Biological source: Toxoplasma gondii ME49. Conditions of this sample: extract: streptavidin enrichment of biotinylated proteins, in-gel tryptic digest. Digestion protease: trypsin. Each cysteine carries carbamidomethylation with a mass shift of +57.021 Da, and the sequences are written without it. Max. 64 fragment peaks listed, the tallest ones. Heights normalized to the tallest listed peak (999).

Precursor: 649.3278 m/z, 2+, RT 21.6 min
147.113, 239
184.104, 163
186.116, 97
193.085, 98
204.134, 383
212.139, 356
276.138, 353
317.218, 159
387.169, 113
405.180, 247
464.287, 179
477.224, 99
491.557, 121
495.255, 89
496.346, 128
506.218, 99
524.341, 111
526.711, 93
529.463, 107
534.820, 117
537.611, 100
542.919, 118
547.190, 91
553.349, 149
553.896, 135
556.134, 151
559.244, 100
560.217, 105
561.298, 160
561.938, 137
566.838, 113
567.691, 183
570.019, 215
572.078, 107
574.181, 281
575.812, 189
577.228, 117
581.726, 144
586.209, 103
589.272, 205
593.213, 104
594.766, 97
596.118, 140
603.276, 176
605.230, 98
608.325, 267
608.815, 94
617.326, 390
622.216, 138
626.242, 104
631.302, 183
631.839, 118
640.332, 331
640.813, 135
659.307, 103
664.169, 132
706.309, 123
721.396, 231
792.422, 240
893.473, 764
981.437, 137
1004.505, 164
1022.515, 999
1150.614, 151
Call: M[Oxidation]KETAEQFLGK (99%)
Formula: C56H92N14O19S
Calculated mass: 1296.6384 Da
Precursor mass error: +2.0 ppm
Intensity explained: 48%
Cleavages seen: 10 of 10
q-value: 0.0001
Protein: Chaperonin protein BiP (TGME49_311720, A0A125YJG5)
Position in protein: 162-172
Protein's organism: Toxoplasma gondii
Observed mass: 1296.641 Da
Fragment ions:
* 147.113 = y1
* 204.134 = y2
* 317.218 = y3
* 464.287 = y4
* 721.396 = y6
* 792.422 = y7
* 893.473 = y8
* 1022.515 = y9
* 1150.614 = y10
* 575.812 = y10^2
* 276.138 = b2
* 405.180 = b3
* 706.309 = b6
* 981.437 = b8
* 1004.505 = y9-H2O
* 212.139 = b2-CH4SO
* 387.169 = b3-H2O
* 617.326 = p-CH4SO^2
* 640.813 = p-NH3^2